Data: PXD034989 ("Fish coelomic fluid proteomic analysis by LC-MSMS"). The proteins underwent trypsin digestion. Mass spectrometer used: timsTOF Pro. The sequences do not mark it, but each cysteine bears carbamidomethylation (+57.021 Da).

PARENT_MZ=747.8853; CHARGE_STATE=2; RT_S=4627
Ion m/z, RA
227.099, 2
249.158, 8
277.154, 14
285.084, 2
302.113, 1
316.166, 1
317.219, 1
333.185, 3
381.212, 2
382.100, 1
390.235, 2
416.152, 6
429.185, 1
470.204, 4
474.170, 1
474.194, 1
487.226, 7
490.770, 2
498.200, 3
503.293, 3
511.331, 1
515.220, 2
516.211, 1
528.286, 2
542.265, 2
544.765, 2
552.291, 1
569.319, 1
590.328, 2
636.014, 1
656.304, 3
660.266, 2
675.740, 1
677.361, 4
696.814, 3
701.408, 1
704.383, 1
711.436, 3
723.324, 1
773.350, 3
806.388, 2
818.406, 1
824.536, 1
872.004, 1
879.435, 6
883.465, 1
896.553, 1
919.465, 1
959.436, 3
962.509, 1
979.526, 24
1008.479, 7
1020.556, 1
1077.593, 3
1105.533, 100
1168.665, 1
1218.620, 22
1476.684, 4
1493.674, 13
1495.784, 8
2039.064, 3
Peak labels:
- 249.158: a2
- 277.154: b2
- 316.166: y2-NH3
- 390.235: b3
- 503.293: y4
- 516.211: PEMAS internal
- 590.328: y5
- 677.361: y6
- 818.406: b7
- 879.435: y8
- 1008.479: y9
- 1105.533: y10
- 1218.620: y11
ID: YIIPEMASSGIWK
Posterior probability: 0.99
Modifications: none
Elemental formula: C70H107N15O19S
Calculated monoisotopic mass: 1493.7588 Da
Bonds covered: 7 of 12
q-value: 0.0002
Stretches of unproven order: Y1-I2, M6-A7, G10-K13
Probable co-eluting peptide: WDNVPILNMYTK [z=2] - b2 302.113, b3 416.152, b4 515.220, y4 542.265, y5 656.304, y8 979.526